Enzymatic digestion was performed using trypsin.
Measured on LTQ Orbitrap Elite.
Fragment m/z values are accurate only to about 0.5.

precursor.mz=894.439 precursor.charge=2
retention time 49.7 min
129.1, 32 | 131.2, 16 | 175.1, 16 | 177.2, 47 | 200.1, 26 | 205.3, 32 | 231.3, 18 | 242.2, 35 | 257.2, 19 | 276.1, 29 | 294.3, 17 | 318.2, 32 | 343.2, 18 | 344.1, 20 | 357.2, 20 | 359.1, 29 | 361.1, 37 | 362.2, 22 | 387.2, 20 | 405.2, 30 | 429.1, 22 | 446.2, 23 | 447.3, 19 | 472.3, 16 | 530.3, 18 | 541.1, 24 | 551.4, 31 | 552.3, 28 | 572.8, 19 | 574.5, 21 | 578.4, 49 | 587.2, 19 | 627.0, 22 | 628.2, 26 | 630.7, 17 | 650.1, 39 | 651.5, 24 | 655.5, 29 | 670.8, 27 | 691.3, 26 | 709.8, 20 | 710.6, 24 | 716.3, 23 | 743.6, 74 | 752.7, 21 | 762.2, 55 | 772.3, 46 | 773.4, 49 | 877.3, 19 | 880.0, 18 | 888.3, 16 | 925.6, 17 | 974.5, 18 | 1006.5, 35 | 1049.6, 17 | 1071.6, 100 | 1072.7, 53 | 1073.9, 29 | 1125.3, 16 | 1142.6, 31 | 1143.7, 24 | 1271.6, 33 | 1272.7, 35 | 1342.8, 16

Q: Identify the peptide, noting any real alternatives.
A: GFIQAEAPSDGHGVQFK
Posterior probability: 99%

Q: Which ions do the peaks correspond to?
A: y2 (294.3) | y5 (578.4) | y7 (772.3) | y9 (974.5) | y10 (1071.6) | y11 (1142.6) | y12 (1271.6) | y13 (1342.8) | b2 (205.3) | b3 (318.2) | b4 (446.2) | y1-H2O (129.1) | y3-NH3 (405.2) | a2 (177.2) | y10 13C (1072.7) | y11 13C (1143.7)

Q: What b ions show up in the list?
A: b2, b3 and b4.

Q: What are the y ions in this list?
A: y2, y5, y7, y9, y10, y11, y12 and y13.